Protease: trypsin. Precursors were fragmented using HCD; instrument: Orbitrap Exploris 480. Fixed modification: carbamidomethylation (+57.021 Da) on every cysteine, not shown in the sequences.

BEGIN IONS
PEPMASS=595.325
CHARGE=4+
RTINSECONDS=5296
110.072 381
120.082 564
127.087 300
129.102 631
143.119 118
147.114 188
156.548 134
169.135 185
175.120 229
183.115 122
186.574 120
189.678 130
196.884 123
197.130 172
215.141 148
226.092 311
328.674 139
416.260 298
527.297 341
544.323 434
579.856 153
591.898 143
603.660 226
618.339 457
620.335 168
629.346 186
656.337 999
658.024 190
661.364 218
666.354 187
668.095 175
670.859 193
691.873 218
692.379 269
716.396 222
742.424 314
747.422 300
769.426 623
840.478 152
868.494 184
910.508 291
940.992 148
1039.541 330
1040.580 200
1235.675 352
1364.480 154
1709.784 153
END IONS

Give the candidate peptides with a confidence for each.
RELQELVQFPVEYPDKFLK, 0.99

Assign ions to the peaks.
120.082 F immonium | 129.102 y1-H2O | 147.114 y1 | 328.674 b5++ | 527.297 b4 | 618.339 y10++ | 656.337 b5 | 658.024 b16+++ | 661.364 b11-H2O++ | 691.873 y11++ | 692.379 y11++ isotope | 769.426 b6 | 868.494 b7 | 910.508 y7 | 1039.541 y8 | 1235.675 y10

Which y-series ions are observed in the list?
y1, y7, y8, y10 and y11.

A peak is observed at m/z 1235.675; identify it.
The ion observed at m/z 1235.675 is y10. It represents the last 10 residues (PVEYPDKFLK), charge 1+.

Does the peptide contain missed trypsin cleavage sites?
Total missed: 2 (after R1 and K16).